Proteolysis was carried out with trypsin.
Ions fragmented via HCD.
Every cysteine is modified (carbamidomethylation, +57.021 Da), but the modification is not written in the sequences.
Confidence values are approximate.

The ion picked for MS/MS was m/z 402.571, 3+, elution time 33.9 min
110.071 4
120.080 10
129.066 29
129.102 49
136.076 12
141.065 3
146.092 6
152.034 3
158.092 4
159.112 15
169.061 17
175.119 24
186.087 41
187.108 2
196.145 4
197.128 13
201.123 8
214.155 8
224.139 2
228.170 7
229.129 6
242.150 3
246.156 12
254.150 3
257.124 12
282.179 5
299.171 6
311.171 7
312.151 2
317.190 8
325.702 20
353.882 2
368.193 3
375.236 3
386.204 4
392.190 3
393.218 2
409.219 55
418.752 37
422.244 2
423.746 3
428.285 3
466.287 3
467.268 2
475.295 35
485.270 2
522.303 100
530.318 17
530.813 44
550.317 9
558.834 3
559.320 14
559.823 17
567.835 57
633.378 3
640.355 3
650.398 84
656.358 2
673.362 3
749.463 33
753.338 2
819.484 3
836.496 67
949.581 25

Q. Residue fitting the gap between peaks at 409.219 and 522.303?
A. Observed 113.084, residue mass 113.084, matched to leucine or isoleucine (L/I).

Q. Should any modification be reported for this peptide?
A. Nope.

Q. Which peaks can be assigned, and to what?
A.
- y1+ +R, 175.119
- y2+ +A, 246.156
- y3+ +Y, 409.219
- y4+ +L, 522.303
- y5+ +K, 650.398
- y5++, 325.702
- y6+ +V, 749.463
- y6++, 375.236
- y7+ +S, 836.496
- y7++, 418.752
- y8+ +L, 949.581
- y8++, 475.295
- y10++ +GQ, 567.835
- b2+ +AG, 129.066
- b3+ +Q, 257.124
- y1-NH3+, 158.092
- y3-NH3+, 392.190
- y5-NH3+, 633.378
- y5-NH3++, 317.190
- y8-H2O++, 466.287
- y9-H2O++, 530.318
- y9-NH3++, 530.813
- y10-H2O++, 558.834
- y10-NH3++, 559.320
- a3+, 229.129
- internal SV-CO, 159.112
- internal GQ, 186.087
- internal SV, 187.108
- internal LS, 201.123
- internal QL-CO, 214.155
- internal VK, 228.170
- internal QL, 242.150
- internal GQL, 299.171
- internal GQLS, 386.204
- internal LSVK, 428.285
- Y immonium, 136.076
- y10-NH3++ 13C, 559.823

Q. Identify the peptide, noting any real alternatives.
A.
- AGQLSVKLYAR (very strong, 99%)

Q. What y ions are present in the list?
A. y1, y2, y3, y4, y5, y6, y7, y8 and y10.